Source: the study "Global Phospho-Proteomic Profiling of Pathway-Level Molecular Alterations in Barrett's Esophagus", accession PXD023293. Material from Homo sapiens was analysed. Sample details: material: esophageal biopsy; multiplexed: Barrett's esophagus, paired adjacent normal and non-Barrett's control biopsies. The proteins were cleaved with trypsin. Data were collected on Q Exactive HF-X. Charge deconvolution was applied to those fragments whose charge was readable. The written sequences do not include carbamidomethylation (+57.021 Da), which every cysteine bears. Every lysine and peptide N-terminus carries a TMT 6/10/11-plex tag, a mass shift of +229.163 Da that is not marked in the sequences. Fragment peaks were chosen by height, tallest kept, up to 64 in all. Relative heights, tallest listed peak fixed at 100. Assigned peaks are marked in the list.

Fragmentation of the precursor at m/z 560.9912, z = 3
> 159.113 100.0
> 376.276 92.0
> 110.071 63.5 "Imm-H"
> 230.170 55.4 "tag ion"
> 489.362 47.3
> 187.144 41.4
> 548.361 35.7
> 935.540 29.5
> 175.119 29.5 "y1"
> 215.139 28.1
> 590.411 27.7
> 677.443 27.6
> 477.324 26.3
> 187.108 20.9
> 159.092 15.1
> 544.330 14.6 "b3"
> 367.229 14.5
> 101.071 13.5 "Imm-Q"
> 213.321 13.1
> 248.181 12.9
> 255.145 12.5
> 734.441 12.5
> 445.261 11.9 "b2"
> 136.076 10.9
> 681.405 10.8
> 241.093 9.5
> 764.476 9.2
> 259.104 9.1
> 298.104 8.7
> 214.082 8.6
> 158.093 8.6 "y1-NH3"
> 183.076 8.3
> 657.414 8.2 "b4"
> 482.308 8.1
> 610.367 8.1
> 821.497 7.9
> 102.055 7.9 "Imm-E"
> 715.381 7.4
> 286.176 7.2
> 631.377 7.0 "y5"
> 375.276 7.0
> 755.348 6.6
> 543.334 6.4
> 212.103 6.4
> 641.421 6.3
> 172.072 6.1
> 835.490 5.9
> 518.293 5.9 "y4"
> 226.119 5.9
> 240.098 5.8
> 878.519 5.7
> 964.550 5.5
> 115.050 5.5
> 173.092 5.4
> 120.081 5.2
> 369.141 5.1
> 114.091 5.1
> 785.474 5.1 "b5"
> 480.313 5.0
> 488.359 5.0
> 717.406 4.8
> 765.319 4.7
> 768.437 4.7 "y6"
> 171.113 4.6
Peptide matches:
#1 NTVLQQHLETLR (0.99)
PTMs: only the fixed ones | Theoretical neutral mass: 1679.9522 Da | Mass error: -0.2 ppm | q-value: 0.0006 | Source protein: High mobility group protein 20A (HMG20A, Q9NP66) | Organism: Homo sapiens | Measured neutral mass: 1679.952 Da